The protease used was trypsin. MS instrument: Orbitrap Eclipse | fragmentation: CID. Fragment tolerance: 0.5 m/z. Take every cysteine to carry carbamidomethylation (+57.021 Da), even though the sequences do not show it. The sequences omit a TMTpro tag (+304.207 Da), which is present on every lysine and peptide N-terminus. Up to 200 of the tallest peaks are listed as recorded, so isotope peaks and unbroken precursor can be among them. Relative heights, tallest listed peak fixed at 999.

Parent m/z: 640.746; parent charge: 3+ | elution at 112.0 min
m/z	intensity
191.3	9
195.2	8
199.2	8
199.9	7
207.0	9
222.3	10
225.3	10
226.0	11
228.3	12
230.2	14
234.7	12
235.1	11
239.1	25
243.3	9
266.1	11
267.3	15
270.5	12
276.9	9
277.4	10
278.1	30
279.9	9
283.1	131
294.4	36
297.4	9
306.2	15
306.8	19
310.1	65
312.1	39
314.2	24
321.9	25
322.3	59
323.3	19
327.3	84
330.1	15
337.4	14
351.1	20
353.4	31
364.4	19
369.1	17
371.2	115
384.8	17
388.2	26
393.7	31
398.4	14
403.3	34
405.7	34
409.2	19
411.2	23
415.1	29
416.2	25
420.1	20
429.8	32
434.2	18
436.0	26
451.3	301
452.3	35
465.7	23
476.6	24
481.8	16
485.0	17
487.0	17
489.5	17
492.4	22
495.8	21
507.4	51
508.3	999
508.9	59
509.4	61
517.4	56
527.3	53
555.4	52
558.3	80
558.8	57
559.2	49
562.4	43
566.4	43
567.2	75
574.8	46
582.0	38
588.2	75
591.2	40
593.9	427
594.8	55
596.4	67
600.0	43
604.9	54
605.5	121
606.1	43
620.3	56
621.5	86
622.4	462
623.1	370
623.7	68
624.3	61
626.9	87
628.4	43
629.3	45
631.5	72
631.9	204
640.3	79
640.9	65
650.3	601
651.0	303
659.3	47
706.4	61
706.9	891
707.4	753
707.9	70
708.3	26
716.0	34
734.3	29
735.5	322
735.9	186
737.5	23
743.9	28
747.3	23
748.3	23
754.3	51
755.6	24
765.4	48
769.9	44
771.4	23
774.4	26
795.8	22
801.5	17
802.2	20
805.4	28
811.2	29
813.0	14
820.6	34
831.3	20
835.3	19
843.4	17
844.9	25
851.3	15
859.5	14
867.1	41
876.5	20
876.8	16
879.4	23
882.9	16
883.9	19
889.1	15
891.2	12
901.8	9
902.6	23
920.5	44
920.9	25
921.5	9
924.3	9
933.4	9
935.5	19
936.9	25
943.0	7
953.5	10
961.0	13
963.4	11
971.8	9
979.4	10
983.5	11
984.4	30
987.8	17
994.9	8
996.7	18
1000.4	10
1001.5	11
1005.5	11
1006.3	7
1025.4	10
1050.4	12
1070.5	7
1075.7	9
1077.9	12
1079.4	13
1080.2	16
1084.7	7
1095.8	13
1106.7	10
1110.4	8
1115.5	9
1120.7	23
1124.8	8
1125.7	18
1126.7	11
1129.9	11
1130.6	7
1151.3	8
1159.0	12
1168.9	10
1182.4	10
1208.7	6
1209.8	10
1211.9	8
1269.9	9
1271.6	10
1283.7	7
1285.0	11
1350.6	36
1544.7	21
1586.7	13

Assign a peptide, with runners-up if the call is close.
M[Oxidation]ALVPAVLALLGK (high, 90%) or MALVP[Oxidation]AVLALLGK (very low, 5%)
The site of the modification is ambiguous.

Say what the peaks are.
451.3 (y(1)); 508.3 (y(2)); 621.5 (y(3)); 650.3 (b(10)++); 706.9 (b(11)++); 735.9 (b(12)++)

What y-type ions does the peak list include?
y1, y2 and y3.

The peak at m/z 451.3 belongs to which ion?
mz=451.3; ion=y(1); description=the last residue (K), charge 1+

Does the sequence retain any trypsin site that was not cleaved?
There are none.